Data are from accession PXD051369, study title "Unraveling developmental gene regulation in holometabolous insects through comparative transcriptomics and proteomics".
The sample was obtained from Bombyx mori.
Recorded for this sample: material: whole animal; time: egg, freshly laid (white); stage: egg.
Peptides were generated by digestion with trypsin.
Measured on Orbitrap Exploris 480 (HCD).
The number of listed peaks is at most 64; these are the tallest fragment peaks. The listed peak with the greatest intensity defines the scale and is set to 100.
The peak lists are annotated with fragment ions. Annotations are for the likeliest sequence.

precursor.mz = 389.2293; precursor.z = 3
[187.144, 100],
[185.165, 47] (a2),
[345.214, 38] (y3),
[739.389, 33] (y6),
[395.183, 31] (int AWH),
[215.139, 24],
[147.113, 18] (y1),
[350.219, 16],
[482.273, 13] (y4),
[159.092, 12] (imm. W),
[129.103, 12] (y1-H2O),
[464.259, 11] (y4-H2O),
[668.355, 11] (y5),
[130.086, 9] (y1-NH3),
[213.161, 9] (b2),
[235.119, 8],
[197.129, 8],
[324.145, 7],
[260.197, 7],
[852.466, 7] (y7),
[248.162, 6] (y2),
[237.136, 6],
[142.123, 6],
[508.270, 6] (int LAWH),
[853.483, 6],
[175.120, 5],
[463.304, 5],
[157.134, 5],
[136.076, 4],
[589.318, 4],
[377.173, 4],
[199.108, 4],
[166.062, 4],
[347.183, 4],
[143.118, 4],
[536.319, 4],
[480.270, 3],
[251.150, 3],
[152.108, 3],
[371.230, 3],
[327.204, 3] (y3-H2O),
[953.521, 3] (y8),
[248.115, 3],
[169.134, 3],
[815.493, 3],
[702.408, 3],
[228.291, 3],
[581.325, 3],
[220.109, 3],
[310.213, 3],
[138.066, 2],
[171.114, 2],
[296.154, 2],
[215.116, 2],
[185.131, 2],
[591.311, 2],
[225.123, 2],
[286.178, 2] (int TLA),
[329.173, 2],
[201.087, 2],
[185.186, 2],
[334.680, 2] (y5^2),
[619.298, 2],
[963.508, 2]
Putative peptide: VLTLAWHPTK
P(correct): 0.99
Formula: C56H88N14O13 | Theoretical neutral mass: 1164.6655 Da | Mass error: +0.5 ppm | Intensity explained: 48% | Bond coverage: 8 of 9 | Protein: Gem-associated protein 5 (A0A8R2DLY2) | Protein positions: 572-581 | Species: Bombyx mori | Measured neutral mass: 1164.666 Da
Probably co-isolated: LVHILAEELK (3+, m/z 388.91): y2 260.197, b3 350.219, b4 463.304, y5 589.318, y6 702.408, y7 815.493